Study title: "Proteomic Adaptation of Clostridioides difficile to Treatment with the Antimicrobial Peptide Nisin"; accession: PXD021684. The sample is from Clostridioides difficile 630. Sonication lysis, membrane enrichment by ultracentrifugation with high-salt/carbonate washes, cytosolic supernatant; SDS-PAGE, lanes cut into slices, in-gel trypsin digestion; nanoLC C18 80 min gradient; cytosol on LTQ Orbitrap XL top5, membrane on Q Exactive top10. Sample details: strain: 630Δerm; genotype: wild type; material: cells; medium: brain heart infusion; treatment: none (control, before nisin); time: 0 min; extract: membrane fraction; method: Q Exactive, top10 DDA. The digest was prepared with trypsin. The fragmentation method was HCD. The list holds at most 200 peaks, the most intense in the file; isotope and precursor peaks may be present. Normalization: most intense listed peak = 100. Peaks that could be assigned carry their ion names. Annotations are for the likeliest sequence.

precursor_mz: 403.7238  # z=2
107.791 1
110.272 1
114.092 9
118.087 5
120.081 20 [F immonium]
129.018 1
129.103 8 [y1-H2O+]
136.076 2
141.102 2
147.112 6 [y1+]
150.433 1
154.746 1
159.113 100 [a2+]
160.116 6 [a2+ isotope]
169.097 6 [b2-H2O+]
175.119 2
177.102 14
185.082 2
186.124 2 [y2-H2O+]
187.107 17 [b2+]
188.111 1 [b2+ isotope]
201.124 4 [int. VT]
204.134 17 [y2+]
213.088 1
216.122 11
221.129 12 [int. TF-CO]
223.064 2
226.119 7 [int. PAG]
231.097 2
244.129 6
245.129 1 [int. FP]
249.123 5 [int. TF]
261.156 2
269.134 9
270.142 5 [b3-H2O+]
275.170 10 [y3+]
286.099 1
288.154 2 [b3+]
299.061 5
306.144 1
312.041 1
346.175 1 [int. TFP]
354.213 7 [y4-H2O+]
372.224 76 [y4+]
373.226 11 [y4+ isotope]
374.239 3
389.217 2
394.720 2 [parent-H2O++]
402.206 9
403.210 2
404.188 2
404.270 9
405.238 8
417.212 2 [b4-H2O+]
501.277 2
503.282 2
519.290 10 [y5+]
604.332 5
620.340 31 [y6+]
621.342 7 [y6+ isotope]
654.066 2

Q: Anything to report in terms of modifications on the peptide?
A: Nope.

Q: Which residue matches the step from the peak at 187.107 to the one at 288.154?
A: They sit 101.047 apart, and that matches threonine (T) (residue mass 101.048).

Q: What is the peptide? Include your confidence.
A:
1) SVTFPAGK, confident, 99%